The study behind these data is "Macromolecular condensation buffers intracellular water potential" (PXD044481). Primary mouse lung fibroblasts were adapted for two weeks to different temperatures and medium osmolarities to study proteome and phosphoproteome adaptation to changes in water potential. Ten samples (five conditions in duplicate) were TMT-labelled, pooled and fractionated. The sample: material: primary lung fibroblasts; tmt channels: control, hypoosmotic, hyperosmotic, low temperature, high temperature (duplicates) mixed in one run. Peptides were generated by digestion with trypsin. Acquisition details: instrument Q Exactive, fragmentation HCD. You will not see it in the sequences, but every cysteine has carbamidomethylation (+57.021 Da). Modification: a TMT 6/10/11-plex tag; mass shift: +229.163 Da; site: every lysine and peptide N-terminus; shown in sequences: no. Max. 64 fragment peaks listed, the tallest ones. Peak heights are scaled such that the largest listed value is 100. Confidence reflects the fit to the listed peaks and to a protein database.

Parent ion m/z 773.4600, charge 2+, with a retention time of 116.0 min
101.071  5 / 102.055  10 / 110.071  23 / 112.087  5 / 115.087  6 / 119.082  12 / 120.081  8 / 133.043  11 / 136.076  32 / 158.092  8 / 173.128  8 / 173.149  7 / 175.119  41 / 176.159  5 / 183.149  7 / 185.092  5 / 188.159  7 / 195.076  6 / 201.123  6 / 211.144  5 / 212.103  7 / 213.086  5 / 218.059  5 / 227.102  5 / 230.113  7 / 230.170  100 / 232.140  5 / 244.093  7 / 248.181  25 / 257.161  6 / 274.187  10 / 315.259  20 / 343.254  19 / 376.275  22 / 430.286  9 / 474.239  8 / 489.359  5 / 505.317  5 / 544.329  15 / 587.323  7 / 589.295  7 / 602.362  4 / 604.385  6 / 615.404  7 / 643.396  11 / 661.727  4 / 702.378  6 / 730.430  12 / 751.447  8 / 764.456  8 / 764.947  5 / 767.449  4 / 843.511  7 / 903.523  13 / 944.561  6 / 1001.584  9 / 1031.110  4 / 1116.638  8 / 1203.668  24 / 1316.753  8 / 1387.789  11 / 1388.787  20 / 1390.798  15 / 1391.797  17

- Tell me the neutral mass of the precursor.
  Subtract 1.00728 from the m/z and multiply the result by 2: 1544.905 Da.

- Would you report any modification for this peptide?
  None to report.

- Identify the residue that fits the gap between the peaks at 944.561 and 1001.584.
  gap=57.023; residue=glycine (G); residue mass=57.021

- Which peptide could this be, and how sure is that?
  LSNVSLTGLGTVR (prob. 0.99)

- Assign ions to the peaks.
  112.09 Imm-R-NH3, 158.09 y1-NH3, 175.12 y1, 230.17 intact tag, 257.16 y2-NH3, 274.19 y2, 315.26 a1, 343.25 b1, 430.29 b2, 544.33 b3, 602.36 y6, 615.40 a4, 643.40 b4, 730.43 b5, 764.46 precursor-H2O^2, 764.95 precursor-NH3^2, 843.51 b6, 903.52 y9, 944.56 b7, 1001.58 b8, 1116.64 y11, 1203.67 y12